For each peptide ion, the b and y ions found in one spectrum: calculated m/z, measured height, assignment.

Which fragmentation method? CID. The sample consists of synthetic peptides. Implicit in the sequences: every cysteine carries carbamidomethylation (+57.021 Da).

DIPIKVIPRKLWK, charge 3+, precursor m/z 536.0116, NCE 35
229.118 7 b2+
516.832 3 b9++
520.342 3 y8++
584.390 8 y9++
640.932 7 y10++
689.458 100 y11++
730.472 8 y5+

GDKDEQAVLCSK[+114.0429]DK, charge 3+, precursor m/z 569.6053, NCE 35
173.056 3 b2+
262.140 8 y2+
296.158 2 y4++
301.151 6 b3+
337.143 3 b6++
372.662 14 b7++
376.174 25 y5++
416.178 6 b4+
422.196 31 b8++
432.716 62 y6++
478.738 35 b9++
482.250 23 y7++
504.278 25 y3+
517.769 12 y8++
545.220 20 b5+
558.753 29 b10++
581.798 22 y9++
591.310 51 y4+
602.269 5 b11++
646.319 18 y10++
673.279 12 b6+
723.338 22 b12++
744.316 37 b7+
751.340 100 y5+
767.880 26 y12++
780.852 24 b13++
825.394 8 y13++
843.384 51 b8+
864.424 69 y6+
956.468 16 b9+
963.493 10 y7+

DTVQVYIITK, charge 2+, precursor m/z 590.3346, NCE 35
217.082 7 b2+
248.160 32 y2+
316.150 13 b3+
361.245 42 y3+
432.763 11 y7++
444.209 17 b4+
474.329 34 y4+
482.297 61 y8++
532.821 6 y9++
543.277 54 b5+
637.392 100 y5+
706.341 18 b6+
736.460 61 y6+
819.425 32 b7+
864.519 93 y7+
932.509 39 b8+
963.587 21 y8+
1033.556 11 b9+

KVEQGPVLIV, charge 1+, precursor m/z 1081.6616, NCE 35
485.272 2 b4+
540.376 1 y5+
542.293 3 b5+
597.397 2 y6+
725.456 5 y7+
738.414 14 b7+
851.499 44 b8+
854.498 2 y8+
953.567 1 y9+
964.583 100 b9+

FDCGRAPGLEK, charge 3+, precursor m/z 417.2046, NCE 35
147.113 1 y1+
263.103 10 b2+
272.160 2 y5++
318.632 1 b5++
354.150 3 b6++
423.133 1 b3+
446.261 1 y4+
487.729 2 b9++
494.256 100 y9++
543.314 8 y5+
552.251 40 b10++
707.293 1 b6+

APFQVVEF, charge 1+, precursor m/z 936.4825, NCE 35
316.166 1 b3+
444.224 17 b4+
543.293 47 b5+
621.324 4 y5+
642.361 72 b6+
768.393 3 y6+
771.404 100 b7+
865.445 3 y7+

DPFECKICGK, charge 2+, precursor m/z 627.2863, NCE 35
364.165 2 y3+
477.249 1 y4+
489.198 2 b4+
521.246 8 y8++
569.773 100 y9++
765.375 4 y6+
890.408 1 b7+
894.417 4 y7+
1041.486 1 y8+

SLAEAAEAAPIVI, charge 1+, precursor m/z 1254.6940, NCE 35
441.307 3 y4+
472.240 2 b5+
512.344 4 y5+
543.277 6 b6+
583.381 3 y6+
672.320 4 b7+
712.424 2 y7+
743.357 21 b8+
814.394 100 b9+
911.447 3 b10+
1024.531 24 b11+
1123.599 73 b12+

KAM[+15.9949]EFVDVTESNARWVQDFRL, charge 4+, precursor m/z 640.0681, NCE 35
339.682 6 y5++
361.681 8 b6++
389.216 4 y6++
397.552 4 y9+++
419.194 6 b7++
435.271 17 y3+
464.577 4 y11+++
468.728 13 b8++
476.217 4 b4+
482.256 4 y7++
507.592 4 y12+++
519.252 25 b9++
532.256 6 b14+++
541.274 31 y13+++
550.298 27 y4+
560.307 29 y8++
574.297 13 y14+++
583.774 29 b10++
594.282 23 b15+++
595.825 44 y9++
612.639 29 y15+++
623.286 31 b5+
627.290 73 b11++
652.847 42 y10++
669.991 8 b17+++
678.357 58 y5+
684.311 8 b12++
694.685 17 y17+++
696.363 92 y11++
708.334 8 b18+++
719.830 13 b13++
722.354 15 b6+
737.699 2 y18+++
757.356 2 b19+++
760.884 77 y12++
777.425 6 y6+
786.711 6 y19+++
797.880 33 b14++
809.390 52 b20+++
810.390 25 y20+++
811.408 100 y13++
837.381 38 b7+
860.942 8 y14++
890.920 44 b15++
918.455 15 y15++
936.450 19 b8+
940.454 15 b16++
963.505 4 y7+
1037.497 8 b9+